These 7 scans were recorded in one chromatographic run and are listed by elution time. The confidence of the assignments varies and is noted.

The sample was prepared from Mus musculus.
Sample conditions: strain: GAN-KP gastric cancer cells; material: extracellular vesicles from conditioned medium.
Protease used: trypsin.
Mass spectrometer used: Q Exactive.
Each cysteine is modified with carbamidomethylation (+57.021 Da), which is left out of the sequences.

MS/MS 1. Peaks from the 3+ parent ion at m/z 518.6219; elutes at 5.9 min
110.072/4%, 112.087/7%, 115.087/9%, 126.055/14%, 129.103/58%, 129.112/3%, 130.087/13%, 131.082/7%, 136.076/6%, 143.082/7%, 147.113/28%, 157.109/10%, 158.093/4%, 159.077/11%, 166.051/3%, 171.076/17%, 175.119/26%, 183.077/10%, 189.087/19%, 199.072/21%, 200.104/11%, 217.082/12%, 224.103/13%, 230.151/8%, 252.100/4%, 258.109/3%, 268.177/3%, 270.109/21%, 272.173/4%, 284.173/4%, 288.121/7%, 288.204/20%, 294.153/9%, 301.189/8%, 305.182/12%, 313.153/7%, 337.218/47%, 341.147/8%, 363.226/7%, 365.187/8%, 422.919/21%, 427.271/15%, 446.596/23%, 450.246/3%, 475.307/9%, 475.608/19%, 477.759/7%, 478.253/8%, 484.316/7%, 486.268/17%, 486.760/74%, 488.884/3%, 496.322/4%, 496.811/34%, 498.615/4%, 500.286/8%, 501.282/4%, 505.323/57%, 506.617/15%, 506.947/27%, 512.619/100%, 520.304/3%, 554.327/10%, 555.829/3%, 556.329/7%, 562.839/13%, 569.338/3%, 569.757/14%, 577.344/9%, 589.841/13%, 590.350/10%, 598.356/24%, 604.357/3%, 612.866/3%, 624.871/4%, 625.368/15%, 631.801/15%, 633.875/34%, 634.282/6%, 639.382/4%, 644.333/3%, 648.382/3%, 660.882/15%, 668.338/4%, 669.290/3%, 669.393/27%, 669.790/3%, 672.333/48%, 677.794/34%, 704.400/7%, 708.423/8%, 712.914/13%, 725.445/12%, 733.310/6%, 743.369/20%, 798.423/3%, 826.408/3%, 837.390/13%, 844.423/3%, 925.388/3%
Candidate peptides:
  ESAAADKRPTVRPR | 0.99
What each peak is:
y(1) 175.119
y(2) 272.173
y(6) 725.445
y(6)++ 363.226
y(8)++ 505.323
y(9)++ 562.839
y(10)++ 598.356
y(11)++ 633.875
y(11)+++ 422.919
y(12)++ 669.393
y(12)+++ 446.596
y(13)++ 712.914
y(13)+++ 475.608
b(2) 217.082
b(3) 288.121
y(1)-H2O 157.109
y(1)-NH3 158.093
y(6)-NH3 708.423
y(8)-H2O++ 496.322
y(8)-NH3++ 496.811
y(9)-NH3++ 554.327
y(10)-NH3++ 589.841
y(11)-H2O++ 624.871
y(11)-NH3++ 625.368
y(12)-NH3++ 660.882
y(13)-NH3++ 704.400
b(2)-H2O 199.072
b(3)-H2O 270.109
b(4)-H2O 341.147
a(2) 189.087
parent-H2O+++ 512.619
AAD internal 258.109
imm(R-NH3) 112.087

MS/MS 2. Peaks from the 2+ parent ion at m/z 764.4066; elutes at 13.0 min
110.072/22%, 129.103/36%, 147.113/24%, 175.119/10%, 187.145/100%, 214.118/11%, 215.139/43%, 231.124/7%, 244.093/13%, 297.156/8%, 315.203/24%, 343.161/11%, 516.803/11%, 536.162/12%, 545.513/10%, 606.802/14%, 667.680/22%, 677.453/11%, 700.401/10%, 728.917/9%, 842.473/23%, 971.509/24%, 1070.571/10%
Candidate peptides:
  TLENVEVNGEKPAK | 0.90
What each peak is:
y(1) 147.113
y(3) 315.203
y(8) 842.473
y(9) 971.509
y(10) 1070.571
b(2) 215.139
y(1)-H2O 129.103
a(2) 187.145
NV internal 214.118
EN internal 244.093
ENV internal 343.161

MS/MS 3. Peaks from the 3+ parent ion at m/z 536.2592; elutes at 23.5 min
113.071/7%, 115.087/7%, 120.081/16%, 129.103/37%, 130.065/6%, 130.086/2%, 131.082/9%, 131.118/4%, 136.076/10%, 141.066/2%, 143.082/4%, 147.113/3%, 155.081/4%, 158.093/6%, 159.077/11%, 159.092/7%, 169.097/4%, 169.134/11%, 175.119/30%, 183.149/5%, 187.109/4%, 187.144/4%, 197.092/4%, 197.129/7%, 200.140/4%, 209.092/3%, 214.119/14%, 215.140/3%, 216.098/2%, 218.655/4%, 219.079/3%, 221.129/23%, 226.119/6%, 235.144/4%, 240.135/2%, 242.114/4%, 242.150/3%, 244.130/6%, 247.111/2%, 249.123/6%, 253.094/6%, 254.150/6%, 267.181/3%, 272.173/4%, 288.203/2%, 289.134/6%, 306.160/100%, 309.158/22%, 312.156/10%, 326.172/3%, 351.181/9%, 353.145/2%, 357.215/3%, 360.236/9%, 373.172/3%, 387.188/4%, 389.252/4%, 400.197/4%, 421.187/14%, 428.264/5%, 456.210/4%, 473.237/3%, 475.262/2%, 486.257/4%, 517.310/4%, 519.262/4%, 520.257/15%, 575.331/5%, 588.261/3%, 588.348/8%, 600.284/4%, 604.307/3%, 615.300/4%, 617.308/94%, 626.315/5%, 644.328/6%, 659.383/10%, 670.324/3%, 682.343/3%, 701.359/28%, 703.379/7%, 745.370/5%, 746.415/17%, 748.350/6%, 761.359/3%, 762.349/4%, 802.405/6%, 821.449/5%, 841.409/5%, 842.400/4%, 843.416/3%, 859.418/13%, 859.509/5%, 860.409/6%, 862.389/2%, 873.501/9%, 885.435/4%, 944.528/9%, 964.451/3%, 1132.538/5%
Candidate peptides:
  TFQPGSWTPEDGKR with an M+1 precursor | 0.90
What each peak is:
y(1) 175.119
y(3) 360.236
y(4) 475.262
y(5) 604.307
y(6) 701.359
y(6)++ 351.181
y(7) 802.405
y(10) 1132.538
y(11)++ 615.300
b(2) 249.123
y(1)-NH3 158.093
y(12)-H2O++ 670.324
b(6)-H2O 600.284
a(2) 221.129
imm(F) 120.081
imm(W) 159.092

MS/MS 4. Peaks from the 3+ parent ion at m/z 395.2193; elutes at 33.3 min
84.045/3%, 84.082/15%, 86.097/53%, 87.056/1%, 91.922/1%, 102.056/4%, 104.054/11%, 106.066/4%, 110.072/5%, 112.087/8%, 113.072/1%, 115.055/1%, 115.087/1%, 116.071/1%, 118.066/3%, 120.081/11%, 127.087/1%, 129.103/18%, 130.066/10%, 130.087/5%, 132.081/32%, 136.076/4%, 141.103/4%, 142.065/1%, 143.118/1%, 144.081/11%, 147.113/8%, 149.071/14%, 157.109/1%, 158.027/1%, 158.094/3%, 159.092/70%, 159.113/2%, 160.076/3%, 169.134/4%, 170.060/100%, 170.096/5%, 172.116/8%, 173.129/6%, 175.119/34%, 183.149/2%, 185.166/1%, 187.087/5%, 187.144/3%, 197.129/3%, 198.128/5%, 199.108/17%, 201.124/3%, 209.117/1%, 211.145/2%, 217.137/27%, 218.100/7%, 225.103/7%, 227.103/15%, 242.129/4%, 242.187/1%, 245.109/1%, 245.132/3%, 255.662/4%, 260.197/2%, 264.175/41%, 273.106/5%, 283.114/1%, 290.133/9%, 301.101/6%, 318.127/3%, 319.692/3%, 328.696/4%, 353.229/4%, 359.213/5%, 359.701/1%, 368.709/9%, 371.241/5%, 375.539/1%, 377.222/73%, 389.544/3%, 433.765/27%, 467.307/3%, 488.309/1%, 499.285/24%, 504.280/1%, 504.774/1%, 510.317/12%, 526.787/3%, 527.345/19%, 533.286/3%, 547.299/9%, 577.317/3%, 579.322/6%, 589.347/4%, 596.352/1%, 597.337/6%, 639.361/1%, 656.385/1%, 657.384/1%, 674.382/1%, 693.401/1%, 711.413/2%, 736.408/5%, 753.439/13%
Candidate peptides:
  WMLPEPVRR | 0.99
What each peak is:
y(1) 175.119
y(4) 527.345
y(4)++ 264.175
y(5) 656.385
y(5)++ 328.696
y(6) 753.439
y(6)++ 377.222
y(7)++ 433.765
y(8)++ 499.285
b(2) 318.127
y(1)-H2O 157.109
y(1)-NH3 158.094
y(4)-NH3 510.317
y(4)-NH3++ 255.662
y(5)-NH3 639.361
y(5)-H2O++ 319.692
y(6)-NH3 736.408
y(6)-NH3++ 368.709
a(2) 290.133
parent-NH3+++ 389.544
PV-CO internal 169.134
LP-CO internal 183.149
PV internal 197.129
PE-CO internal 199.108
LP internal 211.145
ML-CO internal 217.137
PE internal 227.103
ML internal 245.132
PVR internal 353.229
PEPVR internal 579.322
imm(E-H2O) 84.045
imm(L/I) 86.097
imm(E) 102.056
imm(M) 104.054
imm(R-NH3) 112.087
imm(W) 159.092

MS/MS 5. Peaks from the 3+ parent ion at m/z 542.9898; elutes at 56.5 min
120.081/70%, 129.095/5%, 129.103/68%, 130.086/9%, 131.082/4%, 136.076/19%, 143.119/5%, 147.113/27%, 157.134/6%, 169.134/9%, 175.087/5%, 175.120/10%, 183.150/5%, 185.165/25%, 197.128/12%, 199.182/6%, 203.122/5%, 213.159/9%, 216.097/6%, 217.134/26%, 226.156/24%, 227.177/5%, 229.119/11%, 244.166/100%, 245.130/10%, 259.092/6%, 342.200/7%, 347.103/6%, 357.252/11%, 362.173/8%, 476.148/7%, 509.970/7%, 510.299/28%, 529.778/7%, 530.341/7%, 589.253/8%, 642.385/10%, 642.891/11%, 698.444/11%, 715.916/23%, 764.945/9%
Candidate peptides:
  VPFSQEIKDLILPK | 0.90
What each peak is:
y(1) 147.113
y(2) 244.166
y(3) 357.252
y(6) 698.444
y(11)++ 642.385
y(12)++ 715.916
b(2) 197.128
y(1)-H2O 129.103
y(1)-NH3 130.086
y(2)-H2O 226.156
a(2) 169.134
LI-CO internal 199.182
SQ internal 216.097
PF-CO internal 217.134
LI internal 227.177
DL internal 229.119
PF internal 245.130
DLI internal 342.200
imm(F) 120.081
y(11)++ isotope 642.891

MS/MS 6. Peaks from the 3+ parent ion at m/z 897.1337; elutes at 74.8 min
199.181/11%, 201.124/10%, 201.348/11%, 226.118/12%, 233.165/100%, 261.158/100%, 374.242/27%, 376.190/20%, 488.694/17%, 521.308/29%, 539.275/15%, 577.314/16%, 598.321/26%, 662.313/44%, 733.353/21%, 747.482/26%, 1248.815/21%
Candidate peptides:
  LFDSICNNKWFTDTSIILFLNK | 0.60
  other | 0.40
What each peak is:
y(3) 374.242
y(4) 521.308
y(6) 747.482
b(3) 376.190
a(2) 233.165
SI internal 201.124

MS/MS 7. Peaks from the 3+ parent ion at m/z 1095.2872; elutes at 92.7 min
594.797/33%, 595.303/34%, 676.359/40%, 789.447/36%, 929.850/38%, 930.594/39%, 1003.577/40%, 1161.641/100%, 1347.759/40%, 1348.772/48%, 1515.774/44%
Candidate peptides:
  KGGISNILEEM(ox)VVQPLLVSVSALTLATETVR | 0.60
  other | 0.40
What each peak is:
y(6) 676.359
y(7) 789.447
y(9) 1003.577
y(11) 1161.641
y(13) 1347.759
b(11)++ 594.797
b(11)++ isotope 595.303
y(13) isotope 1348.772